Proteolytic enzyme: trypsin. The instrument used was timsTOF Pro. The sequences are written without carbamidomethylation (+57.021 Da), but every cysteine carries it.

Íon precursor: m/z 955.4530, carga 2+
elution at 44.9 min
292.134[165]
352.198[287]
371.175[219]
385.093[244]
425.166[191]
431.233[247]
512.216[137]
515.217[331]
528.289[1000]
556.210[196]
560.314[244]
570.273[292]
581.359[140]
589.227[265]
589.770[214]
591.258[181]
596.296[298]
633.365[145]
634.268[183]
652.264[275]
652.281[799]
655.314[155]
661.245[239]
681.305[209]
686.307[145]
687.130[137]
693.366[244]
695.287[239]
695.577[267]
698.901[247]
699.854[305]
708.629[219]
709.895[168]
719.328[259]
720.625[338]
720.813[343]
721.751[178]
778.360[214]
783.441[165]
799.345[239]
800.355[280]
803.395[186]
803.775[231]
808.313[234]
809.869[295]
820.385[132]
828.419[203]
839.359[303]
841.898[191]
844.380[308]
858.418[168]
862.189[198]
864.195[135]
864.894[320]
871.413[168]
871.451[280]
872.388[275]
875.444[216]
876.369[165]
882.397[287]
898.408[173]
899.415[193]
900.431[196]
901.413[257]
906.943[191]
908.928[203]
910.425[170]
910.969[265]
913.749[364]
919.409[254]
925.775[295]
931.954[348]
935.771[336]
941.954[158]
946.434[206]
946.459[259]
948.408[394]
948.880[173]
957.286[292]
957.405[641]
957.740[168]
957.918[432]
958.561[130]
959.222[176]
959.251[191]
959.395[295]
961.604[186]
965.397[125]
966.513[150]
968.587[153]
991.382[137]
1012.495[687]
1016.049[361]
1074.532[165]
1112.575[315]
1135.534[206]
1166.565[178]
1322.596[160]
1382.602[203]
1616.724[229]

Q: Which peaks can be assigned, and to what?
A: 431.23 = y3 | 528.29 = y4 | 858.42 = y7 | 1012.50 = y9 | 906.94 = y16^2+ | 515.22 = b5 | 652.28 = b6 | 799.35 = b7 | 898.41 = b8 | 1382.60 = b13 | 1616.72 = b15 | 882.40 = b16^2+ | 634.27 = b6-18 | 946.46 = precursor-18^2+ | 899.42 = b8 isotope

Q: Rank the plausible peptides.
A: PISCGHFVGPGCLPHFK
How sure: 99%

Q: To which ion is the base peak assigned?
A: m/z 528.289 is y4: the last 4 residues (PHFK), charge 1+.

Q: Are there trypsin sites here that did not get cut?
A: Missed cleavages: none.

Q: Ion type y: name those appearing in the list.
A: y3, y4, y7, y9 and y16.